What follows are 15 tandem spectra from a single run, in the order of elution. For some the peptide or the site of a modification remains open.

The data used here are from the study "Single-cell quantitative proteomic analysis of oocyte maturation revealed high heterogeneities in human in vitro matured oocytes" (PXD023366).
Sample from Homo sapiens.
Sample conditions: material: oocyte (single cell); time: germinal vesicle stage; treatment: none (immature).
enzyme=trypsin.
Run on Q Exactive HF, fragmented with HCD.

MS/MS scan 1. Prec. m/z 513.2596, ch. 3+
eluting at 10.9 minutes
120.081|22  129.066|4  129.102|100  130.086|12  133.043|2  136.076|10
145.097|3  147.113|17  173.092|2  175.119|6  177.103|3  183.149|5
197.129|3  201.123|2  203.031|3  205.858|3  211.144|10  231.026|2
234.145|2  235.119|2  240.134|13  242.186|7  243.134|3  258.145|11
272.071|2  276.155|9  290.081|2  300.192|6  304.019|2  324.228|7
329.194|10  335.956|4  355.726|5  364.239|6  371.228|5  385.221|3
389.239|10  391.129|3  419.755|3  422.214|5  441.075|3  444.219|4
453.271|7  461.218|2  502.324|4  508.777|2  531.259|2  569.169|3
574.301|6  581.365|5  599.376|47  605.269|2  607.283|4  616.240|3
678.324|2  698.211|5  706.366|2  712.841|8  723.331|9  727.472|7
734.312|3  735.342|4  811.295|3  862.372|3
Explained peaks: y1 = 147.113, y2 = 276.155, y3 = 389.239, y4 = 502.324, y5 = 599.376, y5++ = 300.192, y6 = 727.472, y6++ = 364.239, y11++ = 712.841, b2 = 242.186, b3 = 371.228, b4 = 531.259, b6 = 811.295, y1-H2O = 129.102, y1-NH3 = 130.086, y2-H2O = 258.145, y5-H2O = 581.365, y6-NH3++ = 355.726, y7-H2O++ = 419.755, internal PLL = 324.228, internal EC(+57.02)C(+47.98) = 441.075, internal PLLE = 453.271, internal KEC(+57.02)C(+47.98) = 569.169, Imm-C(cam) = 133.043
Proposed peptide: LKEC(+57.02)C(+47.98)EKPLLEK 90%
Error: +2.7 ppm | Intensity explained: 61% | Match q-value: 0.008 | Measured neutral mass: 1536.757 Da

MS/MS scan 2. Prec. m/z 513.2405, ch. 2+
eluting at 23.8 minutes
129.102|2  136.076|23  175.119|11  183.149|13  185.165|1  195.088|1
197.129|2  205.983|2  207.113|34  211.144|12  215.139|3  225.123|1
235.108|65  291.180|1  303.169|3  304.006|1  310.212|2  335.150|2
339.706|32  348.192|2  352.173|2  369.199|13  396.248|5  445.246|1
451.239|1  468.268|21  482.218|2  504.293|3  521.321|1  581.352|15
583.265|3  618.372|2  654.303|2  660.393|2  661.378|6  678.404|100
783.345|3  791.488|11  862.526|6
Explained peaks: y1 = 175.119, y3 = 335.150, y4 = 482.218, y5 = 583.265, y6 = 654.303, y7 = 783.345, b2-H2O = 225.123, a2 = 215.139
Proposed peptide: ELEATFGCR 90%
Error: +1.6 ppm | Intensity explained: 6% | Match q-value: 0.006 | Measured neutral mass: 1024.466 Da

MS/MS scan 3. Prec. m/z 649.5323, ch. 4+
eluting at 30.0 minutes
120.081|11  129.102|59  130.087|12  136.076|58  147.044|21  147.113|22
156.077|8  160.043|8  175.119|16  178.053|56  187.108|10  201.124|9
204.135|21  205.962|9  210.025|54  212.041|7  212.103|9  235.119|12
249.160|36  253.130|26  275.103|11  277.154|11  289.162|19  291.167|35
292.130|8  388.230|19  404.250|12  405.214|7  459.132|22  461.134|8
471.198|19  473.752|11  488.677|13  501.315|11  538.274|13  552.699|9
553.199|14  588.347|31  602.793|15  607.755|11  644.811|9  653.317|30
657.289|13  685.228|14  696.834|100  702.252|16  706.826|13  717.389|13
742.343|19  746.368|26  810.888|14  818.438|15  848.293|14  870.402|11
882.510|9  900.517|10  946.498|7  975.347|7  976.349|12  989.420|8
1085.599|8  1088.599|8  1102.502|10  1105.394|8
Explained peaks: y1 = 147.113, y2 = 204.135, y3 = 291.167, y4 = 404.250, y7 = 818.438, y8 = 946.498, y8++ = 473.752, y9++ = 538.274, y10++ = 602.793, y11++ = 653.317, y12++ = 696.834, y13++ = 746.368, y14++ = 810.888, b2 = 277.154, b3 = 405.214, b7 = 975.347, y1-H2O = 129.102, y1-NH3 = 130.087, y2-NH3 = 187.108, y11-NH3++ = 644.811, a2 = 249.160, internal IS = 201.124, internal YQ = 292.130, Imm-Y = 136.076
Proposed peptide: LYQPEYQEVSTEEQREEISGK with an iron(III) ion in place of three protons (+52.911 Da); the site is not settled 90%
Measured neutral mass: 2594.100 Da

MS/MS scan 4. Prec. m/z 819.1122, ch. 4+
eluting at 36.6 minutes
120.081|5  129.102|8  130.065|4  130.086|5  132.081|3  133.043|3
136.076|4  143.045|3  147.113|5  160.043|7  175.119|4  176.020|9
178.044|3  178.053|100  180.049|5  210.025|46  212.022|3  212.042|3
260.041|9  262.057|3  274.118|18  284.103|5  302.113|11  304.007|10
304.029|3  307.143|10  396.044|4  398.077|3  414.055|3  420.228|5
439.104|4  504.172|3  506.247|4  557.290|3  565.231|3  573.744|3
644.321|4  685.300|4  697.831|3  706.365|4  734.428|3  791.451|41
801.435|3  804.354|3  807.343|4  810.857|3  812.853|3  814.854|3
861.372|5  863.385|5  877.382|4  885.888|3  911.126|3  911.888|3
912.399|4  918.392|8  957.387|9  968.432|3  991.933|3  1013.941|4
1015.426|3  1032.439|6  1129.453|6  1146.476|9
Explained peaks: y1 = 147.113, y2 = 307.143, y3 = 420.228, y4 = 557.290, y5 = 644.321, y6 = 804.354, y7 = 861.372, y8 = 918.392, y9 = 1032.439, y10 = 1146.476, y10++ = 573.744, b2 = 302.113, b4 = 504.172, b13++ = 812.853, b14++ = 877.382, b15++ = 957.387, b16++ = 1013.941, y1-H2O = 129.102, y1-NH3 = 130.086, y9-NH3 = 1015.426, y10-NH3 = 1129.453, y10-NH3++ = 565.231, b2-H2O = 284.103, a2 = 274.118, Imm-C(cam) = 133.043
Proposed peptide: DWSDEPLKEC(+57.02)HINEC(+57.02)LVNNGGC(+57.02)SHIC(+57.02)K with an M+2 precursor 99%
Intensity explained: 30% | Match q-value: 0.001 | Measured neutral mass: 3272.420 Da (M+2 peak)

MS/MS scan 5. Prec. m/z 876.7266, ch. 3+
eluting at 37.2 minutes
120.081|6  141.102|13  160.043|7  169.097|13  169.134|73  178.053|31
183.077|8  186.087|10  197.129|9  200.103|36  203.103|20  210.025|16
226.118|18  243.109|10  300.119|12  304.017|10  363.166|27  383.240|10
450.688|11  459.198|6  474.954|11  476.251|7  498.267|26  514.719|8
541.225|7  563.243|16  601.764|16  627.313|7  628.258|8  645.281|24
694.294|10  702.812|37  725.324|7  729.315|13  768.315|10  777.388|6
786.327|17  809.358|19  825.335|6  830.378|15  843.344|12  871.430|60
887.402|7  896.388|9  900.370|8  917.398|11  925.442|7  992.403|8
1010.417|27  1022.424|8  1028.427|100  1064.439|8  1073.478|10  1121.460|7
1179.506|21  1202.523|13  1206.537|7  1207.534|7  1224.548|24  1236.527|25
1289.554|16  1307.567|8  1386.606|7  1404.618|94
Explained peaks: y2 = 203.103, y7 = 809.358, y8 = 896.388, y11 = 1179.506, y12 = 1236.527, y13 = 1307.567, y14 = 1404.618, y14++ = 702.812, b3 = 300.119, b6 = 541.225, b7 = 628.258, b9 = 786.327, b10 = 843.344, b11 = 900.370, b12 = 1028.427, b14 = 1224.548, y6-H2O = 694.294, y10-H2O = 1064.439, y13-H2O = 1289.554, y13-H2O++ = 645.281, y14-H2O = 1386.606, b9-H2O = 768.315, b10-H2O = 825.335, b12-H2O = 1010.417, b14-H2O = 1206.537, internal PA-CO = 141.102, internal PA = 169.097, internal PV-CO = 169.134, internal GQ = 186.087, internal PV = 197.129, internal QP = 226.118, internal GGQ = 243.109, b14-H2O 13C = 1207.534
Proposed peptide: SPDPSGSSAGGQPVPAGPGESPHGWESP 98%
Error: +2.1 ppm | Intensity explained: 61% | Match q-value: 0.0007 | Measured neutral mass: 2627.158 Da | Peptide ends: one end was not made by the enzyme

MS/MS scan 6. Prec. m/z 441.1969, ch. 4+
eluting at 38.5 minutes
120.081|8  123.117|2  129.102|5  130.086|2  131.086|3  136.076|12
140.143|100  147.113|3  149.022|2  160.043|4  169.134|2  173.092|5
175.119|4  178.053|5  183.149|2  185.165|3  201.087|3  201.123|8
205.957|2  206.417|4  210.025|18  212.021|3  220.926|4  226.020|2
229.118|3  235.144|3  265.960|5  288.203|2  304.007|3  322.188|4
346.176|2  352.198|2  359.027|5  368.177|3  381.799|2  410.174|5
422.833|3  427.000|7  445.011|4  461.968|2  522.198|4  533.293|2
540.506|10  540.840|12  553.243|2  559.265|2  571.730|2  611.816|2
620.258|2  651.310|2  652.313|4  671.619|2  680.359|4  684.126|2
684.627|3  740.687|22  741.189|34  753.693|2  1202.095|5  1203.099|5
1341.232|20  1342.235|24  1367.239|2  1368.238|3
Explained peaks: y1 = 175.119, y2 = 288.203, y8++ = 522.198, y9++ = 571.730, y10++ = 620.258, b3 = 410.174, y4-NH3 = 559.265, b3-CH4SO = 346.176, a2 = 235.144, Imm-Y = 136.076
Proposed peptide: YVM(+15.99)LPVADQDQC(+57.02)IR plus a calcium ion in place of two protons (+37.947 Da), site not determined 40%; else none of these 60%
Measured neutral mass: 1760.758 Da

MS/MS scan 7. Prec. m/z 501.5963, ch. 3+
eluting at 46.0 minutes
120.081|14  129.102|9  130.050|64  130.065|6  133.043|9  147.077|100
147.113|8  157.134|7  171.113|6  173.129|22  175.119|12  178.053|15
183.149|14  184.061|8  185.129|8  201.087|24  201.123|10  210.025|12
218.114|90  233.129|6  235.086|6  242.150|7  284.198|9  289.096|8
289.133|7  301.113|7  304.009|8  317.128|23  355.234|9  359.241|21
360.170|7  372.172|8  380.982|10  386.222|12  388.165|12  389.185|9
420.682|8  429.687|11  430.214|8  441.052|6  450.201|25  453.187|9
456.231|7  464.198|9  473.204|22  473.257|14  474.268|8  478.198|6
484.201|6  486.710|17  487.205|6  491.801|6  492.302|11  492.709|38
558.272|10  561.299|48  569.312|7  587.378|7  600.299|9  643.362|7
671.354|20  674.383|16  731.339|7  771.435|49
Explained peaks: y1 = 175.119, y3 = 359.241, y4 = 474.268, y5 = 561.299, y6 = 674.383, y7 = 771.435, y7++ = 386.222, b2 = 201.123, b6 = 600.299, b7 = 731.339, b5-NH3 = 484.201, a2 = 173.129, internal DQG = 301.113
Proposed peptide: VTDQGVMPLSDALR with an M+1 precursor 99%
Intensity explained: 23% | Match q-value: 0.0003 | Measured neutral mass: 1501.767 Da (M+1 peak)

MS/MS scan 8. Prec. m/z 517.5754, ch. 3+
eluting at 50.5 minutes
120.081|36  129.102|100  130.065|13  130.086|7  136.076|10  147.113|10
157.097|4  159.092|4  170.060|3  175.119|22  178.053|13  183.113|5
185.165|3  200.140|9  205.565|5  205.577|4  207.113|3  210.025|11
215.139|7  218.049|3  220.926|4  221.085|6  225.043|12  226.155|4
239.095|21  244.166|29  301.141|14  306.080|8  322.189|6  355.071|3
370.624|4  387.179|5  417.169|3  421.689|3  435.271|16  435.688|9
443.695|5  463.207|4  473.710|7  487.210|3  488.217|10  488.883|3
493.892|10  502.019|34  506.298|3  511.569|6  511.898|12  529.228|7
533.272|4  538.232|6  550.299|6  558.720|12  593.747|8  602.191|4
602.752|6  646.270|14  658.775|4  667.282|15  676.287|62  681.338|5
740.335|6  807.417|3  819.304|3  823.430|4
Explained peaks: no ion series assigned
Proposed peptide: no peptide assigned
Measured neutral mass: 1549.704 Da

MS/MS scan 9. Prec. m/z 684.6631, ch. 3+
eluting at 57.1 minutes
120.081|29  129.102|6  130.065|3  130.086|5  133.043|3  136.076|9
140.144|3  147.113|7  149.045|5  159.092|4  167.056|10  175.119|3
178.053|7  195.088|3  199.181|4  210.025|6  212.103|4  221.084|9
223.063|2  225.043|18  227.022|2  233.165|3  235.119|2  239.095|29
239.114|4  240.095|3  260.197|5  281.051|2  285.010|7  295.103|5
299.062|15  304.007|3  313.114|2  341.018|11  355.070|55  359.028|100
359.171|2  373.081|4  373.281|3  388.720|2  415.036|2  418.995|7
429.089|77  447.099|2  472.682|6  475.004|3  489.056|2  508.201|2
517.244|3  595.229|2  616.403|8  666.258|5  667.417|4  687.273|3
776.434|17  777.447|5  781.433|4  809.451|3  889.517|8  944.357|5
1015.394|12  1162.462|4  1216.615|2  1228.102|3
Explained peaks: y1 = 147.113, y2 = 260.197, y3 = 373.281, y6 = 616.403, y7 = 776.434, y7++ = 388.720, y8 = 889.517, b5 = 595.229, b8 = 944.357, b8++ = 472.682, b9 = 1015.394, b9++ = 508.201, b10 = 1162.462, y1-H2O = 129.102, y1-NH3 = 130.086, a1 = 133.043, Imm-F = 120.081, Imm-Y = 136.076
Proposed peptide: C(+57.02)PHEAAYDAFLC(+57.02)GSVLLK with an M+1 precursor 99%
Intensity explained: 23% | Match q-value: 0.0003 | Measured neutral mass: 2050.967 Da (M+1 peak)

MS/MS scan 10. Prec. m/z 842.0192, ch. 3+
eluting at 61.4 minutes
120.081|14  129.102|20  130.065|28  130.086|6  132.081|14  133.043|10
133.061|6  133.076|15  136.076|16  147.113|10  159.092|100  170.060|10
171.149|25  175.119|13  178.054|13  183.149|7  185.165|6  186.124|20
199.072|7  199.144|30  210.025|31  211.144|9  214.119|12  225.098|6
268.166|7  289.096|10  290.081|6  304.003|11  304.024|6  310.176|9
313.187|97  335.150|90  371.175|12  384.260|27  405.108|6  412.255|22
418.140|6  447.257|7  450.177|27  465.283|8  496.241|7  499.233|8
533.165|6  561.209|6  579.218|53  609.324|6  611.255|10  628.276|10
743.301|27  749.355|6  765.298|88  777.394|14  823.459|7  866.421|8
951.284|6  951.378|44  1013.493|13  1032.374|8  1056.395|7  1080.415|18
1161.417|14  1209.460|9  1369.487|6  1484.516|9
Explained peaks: y1 = 175.119, y2 = 335.150, y3 = 450.177, y4 = 579.218, y5 = 765.298, y6 = 951.378, y7 = 1080.415, y8 = 1209.460, y9 = 1369.487, y10 = 1484.516, y15++ = 1056.395, b2 = 199.144, b3 = 313.187, b4 = 412.255, y4-H2O = 561.209, a2 = 171.149, a4 = 384.260, internal PL-CO = 183.149, internal VN-CO = 186.124, internal PL = 211.144, internal VN = 214.119, internal C(+57.02)Q = 289.096, internal C(+57.02)E = 290.081, internal PLC(+57.02) = 371.175, internal EDC(+57.02) = 405.108, internal C(+57.02)QE = 418.140, internal PLC(+57.02)Q = 499.233, internal C(+57.02)QED = 533.165, internal PLC(+57.02)QE = 628.276, internal PLC(+57.02)QED = 743.301, Imm-C(cam) = 133.043, Imm-W = 159.092
Proposed peptide: VVNVPLC(+57.02)QEDC(+57.02)EEWWEDC(+57.02)R with an M+1 precursor 99%
Intensity explained: 70% | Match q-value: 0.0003 | Measured neutral mass: 2523.036 Da (M+1 peak)

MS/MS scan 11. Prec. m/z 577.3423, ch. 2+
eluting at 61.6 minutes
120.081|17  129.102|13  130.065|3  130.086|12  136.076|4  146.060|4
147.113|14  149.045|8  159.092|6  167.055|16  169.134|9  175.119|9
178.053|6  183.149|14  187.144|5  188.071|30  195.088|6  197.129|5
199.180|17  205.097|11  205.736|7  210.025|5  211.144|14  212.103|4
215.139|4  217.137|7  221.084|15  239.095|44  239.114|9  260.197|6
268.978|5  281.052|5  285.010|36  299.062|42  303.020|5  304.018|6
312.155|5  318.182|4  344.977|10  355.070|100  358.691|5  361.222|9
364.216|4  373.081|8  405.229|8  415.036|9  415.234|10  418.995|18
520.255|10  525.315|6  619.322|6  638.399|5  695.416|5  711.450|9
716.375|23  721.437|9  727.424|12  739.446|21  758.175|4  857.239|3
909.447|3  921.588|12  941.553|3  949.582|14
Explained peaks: y1 = 205.097, y2 = 318.182, y3 = 415.234, b5 = 525.315, b6 = 638.399, b7 = 739.446, b9 = 949.582, b7-H2O = 721.437, b7-H2O++ = 361.222, a7 = 711.450, a9 = 921.588, Imm-W = 159.092
Proposed peptide: RGLPTITPLW 85%; else none of these 15%
Error: +3.9 ppm | Intensity explained: 15% | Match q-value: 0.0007 | Measured neutral mass: 1152.670 Da | Peptide ends: one end was not made by the enzyme

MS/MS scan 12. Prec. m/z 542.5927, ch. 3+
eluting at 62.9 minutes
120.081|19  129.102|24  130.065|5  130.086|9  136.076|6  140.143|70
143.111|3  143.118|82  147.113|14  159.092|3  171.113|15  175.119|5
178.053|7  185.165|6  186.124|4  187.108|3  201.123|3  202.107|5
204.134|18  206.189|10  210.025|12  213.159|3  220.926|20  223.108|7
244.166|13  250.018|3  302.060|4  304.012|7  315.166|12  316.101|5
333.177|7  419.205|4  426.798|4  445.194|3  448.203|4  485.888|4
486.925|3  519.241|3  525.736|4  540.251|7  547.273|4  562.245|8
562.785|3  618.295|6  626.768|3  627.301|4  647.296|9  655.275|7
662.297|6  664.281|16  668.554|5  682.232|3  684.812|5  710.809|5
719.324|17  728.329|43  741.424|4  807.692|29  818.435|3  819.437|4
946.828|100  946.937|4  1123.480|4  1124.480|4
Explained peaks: y1 = 147.113, y2 = 204.134, y3 = 333.177, y4 = 448.203, y5 = 547.273, y6 = 662.297, y11++ = 627.301, y12++ = 684.812, y13++ = 728.329, y13+++ = 485.888, b2 = 171.113, y1-H2O = 129.102, y1-NH3 = 130.086, y2-H2O = 186.124, y2-NH3 = 187.108, y3-H2O = 315.166, y11-H2O++ = 618.295, y13-H2O++ = 719.324, a2 = 143.118
Proposed peptide: GLSDELVLVDVDEGK plus a calcium ion in place of two protons (+37.947 Da), site not determined 90%
Measured neutral mass: 1624.756 Da

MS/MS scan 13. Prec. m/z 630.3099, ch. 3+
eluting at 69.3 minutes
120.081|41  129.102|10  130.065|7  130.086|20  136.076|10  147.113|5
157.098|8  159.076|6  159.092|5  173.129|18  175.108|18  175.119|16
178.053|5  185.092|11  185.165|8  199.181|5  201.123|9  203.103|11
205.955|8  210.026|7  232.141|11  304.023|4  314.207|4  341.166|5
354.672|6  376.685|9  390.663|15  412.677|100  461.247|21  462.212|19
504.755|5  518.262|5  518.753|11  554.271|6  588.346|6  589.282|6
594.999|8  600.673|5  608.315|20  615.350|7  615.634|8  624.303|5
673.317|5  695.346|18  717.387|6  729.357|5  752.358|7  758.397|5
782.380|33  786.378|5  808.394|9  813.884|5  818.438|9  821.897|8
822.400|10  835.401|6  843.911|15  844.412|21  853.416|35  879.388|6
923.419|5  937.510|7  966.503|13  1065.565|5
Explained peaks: y1 = 175.119, y4 = 461.247, y5 = 608.315, y6 = 695.346, y7 = 782.380, y8 = 853.416, y9 = 966.503, y10 = 1065.565, y15++ = 808.394, y16++ = 843.911, b2 = 203.103, b9 = 923.419, y8-H2O = 835.401, b2-H2O = 185.092, a2 = 175.108, prec-H2O+++ = 624.303, Imm-F = 120.081, y16++ 13C = 844.412
Proposed peptide: TTANLAVDVIASSFGQTR with a calcium ion in place of two protons (+37.947 Da); the site is not settled 90%
Measured neutral mass: 1887.908 Da

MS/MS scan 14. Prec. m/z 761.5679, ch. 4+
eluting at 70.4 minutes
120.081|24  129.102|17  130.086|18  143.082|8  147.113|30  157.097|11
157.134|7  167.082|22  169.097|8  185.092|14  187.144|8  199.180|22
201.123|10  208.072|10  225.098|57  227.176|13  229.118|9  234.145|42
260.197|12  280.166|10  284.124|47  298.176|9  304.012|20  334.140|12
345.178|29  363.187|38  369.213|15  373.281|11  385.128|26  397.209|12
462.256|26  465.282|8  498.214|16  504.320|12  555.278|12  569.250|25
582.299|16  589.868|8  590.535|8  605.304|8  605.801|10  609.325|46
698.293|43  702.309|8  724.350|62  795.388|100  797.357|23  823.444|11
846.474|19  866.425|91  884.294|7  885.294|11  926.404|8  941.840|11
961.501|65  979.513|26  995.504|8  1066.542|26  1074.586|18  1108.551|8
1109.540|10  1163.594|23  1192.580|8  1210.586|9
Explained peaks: y1 = 147.113, y2 = 234.145, y3 = 363.187, y4 = 462.256, y5 = 609.325, y6 = 724.350, y7 = 795.388, y8 = 866.425, y9 = 979.513, y10 = 1066.542, y11 = 1163.594, y11++ = 582.299, b2 = 225.098, b3 = 385.128, b4 = 498.214, b5 = 569.250, b6 = 698.293, b7 = 797.357, b8 = 926.404, b15++ = 884.294, y1-H2O = 129.102, y1-NH3 = 130.086, y3-H2O = 345.178, y9-H2O = 961.501, internal AA = 143.082, internal PS-CO = 157.097, internal PS-H2O = 167.082, internal PA = 169.097, internal PS = 185.092, internal SL = 201.123, internal EV = 229.118, internal LPS-H2O = 280.166, internal PAD = 284.124, internal LPS = 298.176, internal ADF = 334.140, internal PSLA = 369.213, internal PADL = 397.209, internal PSLAAD = 555.278, Imm-F = 120.081
Proposed peptide: SHC(+57.02)IAEVENDEM(+15.99)PADLPSLAADFVESK + an iron(III) ion in place of three protons (+52.911 Da) (site open) 90%
Measured neutral mass: 3042.242 Da

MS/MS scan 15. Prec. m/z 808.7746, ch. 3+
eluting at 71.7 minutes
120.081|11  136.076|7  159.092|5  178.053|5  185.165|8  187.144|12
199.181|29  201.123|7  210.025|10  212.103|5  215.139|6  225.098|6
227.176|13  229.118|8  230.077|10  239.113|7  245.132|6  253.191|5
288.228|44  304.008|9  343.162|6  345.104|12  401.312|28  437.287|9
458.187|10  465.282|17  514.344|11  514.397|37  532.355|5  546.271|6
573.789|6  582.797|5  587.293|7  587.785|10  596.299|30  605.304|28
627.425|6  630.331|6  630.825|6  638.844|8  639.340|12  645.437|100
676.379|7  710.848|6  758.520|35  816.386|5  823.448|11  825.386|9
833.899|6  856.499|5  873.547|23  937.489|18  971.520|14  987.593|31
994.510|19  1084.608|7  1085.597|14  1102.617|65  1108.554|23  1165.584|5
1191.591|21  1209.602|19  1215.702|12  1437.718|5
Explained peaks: no ion series assigned
Proposed peptide: unassigned
Measured neutral mass: 2423.302 Da